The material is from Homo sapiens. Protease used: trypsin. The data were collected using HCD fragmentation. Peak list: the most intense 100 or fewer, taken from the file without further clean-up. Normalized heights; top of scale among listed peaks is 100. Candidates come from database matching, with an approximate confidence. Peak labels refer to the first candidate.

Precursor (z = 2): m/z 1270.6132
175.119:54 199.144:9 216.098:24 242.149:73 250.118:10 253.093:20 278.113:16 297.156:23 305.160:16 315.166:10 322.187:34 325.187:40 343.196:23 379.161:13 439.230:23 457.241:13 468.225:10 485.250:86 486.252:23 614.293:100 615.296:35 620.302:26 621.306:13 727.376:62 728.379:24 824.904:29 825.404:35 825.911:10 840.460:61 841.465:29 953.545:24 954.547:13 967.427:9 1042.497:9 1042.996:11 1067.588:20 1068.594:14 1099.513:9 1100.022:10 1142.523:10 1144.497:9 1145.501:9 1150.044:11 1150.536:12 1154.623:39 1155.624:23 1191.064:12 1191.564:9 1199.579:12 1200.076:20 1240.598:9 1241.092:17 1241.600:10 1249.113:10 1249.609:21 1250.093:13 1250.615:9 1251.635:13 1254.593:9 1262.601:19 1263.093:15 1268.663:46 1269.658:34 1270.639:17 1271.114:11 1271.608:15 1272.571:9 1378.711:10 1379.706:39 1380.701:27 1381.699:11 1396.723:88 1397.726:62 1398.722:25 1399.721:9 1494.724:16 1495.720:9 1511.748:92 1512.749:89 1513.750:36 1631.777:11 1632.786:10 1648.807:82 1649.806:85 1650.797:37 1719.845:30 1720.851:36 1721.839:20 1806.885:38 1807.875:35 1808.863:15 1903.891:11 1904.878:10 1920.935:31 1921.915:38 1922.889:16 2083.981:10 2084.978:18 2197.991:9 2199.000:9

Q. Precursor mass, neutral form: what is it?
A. 2539.212 Da, the result of (m/z minus 1.00728) times 2.

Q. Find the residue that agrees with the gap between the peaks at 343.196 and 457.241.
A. The separation is 114.045, consistent with asparagine (N) at residue mass 114.043.

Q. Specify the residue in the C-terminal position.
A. Arginine (R)

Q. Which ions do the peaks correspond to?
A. y1 +R 175.119, y2 +F 322.187, y3 +Y 485.250, y4 +E 614.293, y5 +I 727.376, y6 +L 840.460, y7 +L 953.545, y8 +N 1067.588, y9 +S 1154.623, y10 +N 1268.663, y11 +Q 1396.723, y12 +D 1511.748, y13 +H 1648.807, y13²⁺ 824.904, y14 +A 1719.845, y15 +S 1806.885, y16 +N 1920.935, y17 +Y 2083.981, y17²⁺ 1042.497, y18²⁺ +N 1099.513, y19²⁺ +T 1150.044, y20²⁺ +V 1199.579, b2 +[Carbamyl]-VV 242.149, b3 +T 343.196, b4 +N 457.241, b5 +Y 620.302, b10 1144.497, b11 +Q 1272.571, y2-NH3 305.160, y3-NH3 468.225, y10-NH3 1251.635, y11-H2O 1378.711, y11-NH3 1379.706, y12-NH3 1494.724, y13-NH3 1631.777, y16-NH3 1903.891, y20-NH3²⁺ 1191.064, b3-H2O 325.187, b4-H2O 439.230, int. TN 216.098, int. NY-CO 250.118, int. HD 253.093, int. NY 278.113, int. VTN-H2O 297.156, int. VTN 315.166, int. TNY 379.161, y3 M+1 486.252, y4 M+1 615.296, b5 M+1 621.306, y5 M+1 728.379, y13²⁺ M+1 825.404, y13²⁺ M+2 825.911, y6 M+1 841.465, y7 M+1 954.547, y17²⁺ M+1 1042.996, y8 M+1 1068.594, y18²⁺ M+1 1100.022, b10 M+1 1145.501, y19²⁺ M+1 1150.536, y9 M+1 1155.624, y20-NH3²⁺ M+1 1191.564, y20²⁺ M+1 1200.076, y10 M+1 1269.658, y11-NH3 M+1 1380.701, y11-NH3 M+2 1381.699, y11 M+1 1397.726, y11 M+2 1398.722, y11 M+3 1399.721, y12-NH3 M+1 1495.720, y12 M+1 1512.749, y12 M+2 1513.750, y13-NH3 M+1 1632.786, y13 M+1 1649.806, y13 M+2 1650.797, y14 M+1 1720.851, y15 M+1 1807.875, y16-NH3 M+1 1904.878, y17 M+1 2084.978

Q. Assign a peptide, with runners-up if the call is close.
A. [Carbamyl]-VVTNYNSAHDQNSNLLIEYFR
Chance of being right: 99%